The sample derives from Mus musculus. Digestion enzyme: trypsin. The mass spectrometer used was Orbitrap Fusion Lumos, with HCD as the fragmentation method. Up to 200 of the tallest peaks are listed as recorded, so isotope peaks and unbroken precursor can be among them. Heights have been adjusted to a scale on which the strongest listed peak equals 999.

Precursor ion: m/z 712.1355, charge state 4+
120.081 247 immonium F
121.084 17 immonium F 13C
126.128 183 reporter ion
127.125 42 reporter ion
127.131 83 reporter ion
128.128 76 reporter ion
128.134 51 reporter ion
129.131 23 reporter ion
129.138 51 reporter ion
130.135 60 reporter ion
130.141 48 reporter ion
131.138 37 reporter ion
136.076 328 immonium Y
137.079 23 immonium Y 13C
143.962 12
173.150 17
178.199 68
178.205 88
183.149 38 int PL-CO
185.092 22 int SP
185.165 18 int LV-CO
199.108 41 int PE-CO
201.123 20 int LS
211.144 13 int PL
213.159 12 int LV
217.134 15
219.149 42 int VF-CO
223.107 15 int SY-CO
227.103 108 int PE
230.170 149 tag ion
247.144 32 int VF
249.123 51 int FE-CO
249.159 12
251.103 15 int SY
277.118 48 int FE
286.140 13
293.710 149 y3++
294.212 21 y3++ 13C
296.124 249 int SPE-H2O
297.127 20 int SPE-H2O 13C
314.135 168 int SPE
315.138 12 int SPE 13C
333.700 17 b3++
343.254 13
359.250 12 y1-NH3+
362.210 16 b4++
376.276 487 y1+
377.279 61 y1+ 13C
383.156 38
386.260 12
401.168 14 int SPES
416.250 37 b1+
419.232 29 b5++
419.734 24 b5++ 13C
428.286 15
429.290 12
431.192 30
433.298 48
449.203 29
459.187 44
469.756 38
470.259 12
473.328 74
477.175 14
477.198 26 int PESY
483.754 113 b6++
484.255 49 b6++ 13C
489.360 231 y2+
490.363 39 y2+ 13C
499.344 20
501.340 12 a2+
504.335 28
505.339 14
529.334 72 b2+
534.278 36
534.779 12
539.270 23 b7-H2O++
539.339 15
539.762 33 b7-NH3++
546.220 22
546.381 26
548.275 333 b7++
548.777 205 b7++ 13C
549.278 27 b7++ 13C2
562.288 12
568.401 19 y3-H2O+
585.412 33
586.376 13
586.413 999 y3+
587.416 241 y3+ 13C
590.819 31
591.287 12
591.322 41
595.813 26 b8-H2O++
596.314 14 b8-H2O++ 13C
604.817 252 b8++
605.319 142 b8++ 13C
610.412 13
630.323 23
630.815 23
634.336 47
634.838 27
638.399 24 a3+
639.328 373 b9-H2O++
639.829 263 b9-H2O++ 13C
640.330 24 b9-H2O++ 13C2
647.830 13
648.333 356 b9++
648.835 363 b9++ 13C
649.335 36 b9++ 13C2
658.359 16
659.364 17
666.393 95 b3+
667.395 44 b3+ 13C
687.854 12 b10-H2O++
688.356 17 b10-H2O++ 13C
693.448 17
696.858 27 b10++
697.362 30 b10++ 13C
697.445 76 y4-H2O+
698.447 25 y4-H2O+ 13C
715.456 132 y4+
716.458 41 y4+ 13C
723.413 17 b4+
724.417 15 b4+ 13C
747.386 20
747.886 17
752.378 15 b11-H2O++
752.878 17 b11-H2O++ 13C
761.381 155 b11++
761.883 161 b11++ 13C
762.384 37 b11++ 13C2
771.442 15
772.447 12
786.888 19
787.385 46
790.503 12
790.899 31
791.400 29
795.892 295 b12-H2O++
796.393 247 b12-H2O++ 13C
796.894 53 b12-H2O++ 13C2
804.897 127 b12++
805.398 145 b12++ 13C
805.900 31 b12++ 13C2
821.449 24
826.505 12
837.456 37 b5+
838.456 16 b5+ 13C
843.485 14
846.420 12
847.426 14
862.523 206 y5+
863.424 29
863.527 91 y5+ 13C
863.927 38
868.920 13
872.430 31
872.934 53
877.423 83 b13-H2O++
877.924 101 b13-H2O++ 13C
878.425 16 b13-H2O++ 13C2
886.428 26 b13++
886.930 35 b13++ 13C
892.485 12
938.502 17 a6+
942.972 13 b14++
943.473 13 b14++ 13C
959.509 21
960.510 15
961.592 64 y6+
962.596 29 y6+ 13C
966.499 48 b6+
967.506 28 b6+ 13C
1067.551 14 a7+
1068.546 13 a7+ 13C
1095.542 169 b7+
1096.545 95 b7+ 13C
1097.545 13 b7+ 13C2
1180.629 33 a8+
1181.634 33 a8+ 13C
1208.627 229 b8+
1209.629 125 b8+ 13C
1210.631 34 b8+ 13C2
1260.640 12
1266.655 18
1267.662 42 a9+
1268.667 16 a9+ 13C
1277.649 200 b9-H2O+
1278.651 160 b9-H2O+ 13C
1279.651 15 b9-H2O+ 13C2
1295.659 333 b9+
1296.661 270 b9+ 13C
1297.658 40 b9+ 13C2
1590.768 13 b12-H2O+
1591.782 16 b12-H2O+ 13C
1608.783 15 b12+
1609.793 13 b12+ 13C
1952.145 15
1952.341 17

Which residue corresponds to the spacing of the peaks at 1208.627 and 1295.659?
It works out to 87.032, which fits serine (S) (residue mass 87.032).

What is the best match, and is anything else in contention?
- (+229.16)-WLHGNEELSPESYLVFEPLK(+229.16) [confident, 99%]

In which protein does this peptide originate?
Ig alpha chain C region (P01878), residues 255 to 274; it is shared, with other genes numbering 5.

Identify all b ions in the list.
b1, b2, b3, b4, b5, b6, b7, b8, b9, b10, b11, b12, b13 and b14.

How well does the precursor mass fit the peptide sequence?
Calculation gives m/z 712.1349, hence an error of +0.9 ppm.

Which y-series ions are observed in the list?
y1, y2, y3, y4, y5 and y6.